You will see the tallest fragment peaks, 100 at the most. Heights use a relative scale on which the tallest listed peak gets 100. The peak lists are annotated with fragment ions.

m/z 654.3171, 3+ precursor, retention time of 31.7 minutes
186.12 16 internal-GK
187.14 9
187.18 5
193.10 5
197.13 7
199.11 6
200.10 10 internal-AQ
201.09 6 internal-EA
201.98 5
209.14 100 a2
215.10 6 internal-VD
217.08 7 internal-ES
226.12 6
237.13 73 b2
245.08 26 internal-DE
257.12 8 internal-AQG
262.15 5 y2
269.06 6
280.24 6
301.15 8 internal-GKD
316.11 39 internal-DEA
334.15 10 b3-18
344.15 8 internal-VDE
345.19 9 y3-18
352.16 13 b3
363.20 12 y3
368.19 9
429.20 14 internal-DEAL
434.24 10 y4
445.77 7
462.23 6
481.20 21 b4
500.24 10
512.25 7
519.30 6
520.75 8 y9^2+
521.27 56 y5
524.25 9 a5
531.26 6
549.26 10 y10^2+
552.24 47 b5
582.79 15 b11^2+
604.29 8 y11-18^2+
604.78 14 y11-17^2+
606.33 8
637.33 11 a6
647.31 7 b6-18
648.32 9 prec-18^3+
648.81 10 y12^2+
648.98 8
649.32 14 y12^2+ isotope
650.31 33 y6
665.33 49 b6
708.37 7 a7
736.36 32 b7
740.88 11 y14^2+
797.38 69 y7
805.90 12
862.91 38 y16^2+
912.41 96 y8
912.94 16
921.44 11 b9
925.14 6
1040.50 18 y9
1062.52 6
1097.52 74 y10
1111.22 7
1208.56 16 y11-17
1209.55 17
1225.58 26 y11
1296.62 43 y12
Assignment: HVDEALAQGKDFESATSR (near certain)
Molecular formula: C82H129N25O31; Error: +0.4 ppm; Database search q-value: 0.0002; Protein match: magnesium chelatase (CT1955, H2VFJ5); Measured neutral mass: 1959.929 Da; Order not shown by the fragments: H1-V2, S17-R18

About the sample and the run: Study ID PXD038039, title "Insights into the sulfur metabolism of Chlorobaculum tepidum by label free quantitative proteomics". The sample was prepared from Chlorobaculum tepidum TLS. Recorded for this sample: material: extracellular sulfur globules; time: 20 hours post incubation. The protease here was trypsin. Fragmentation = HCD.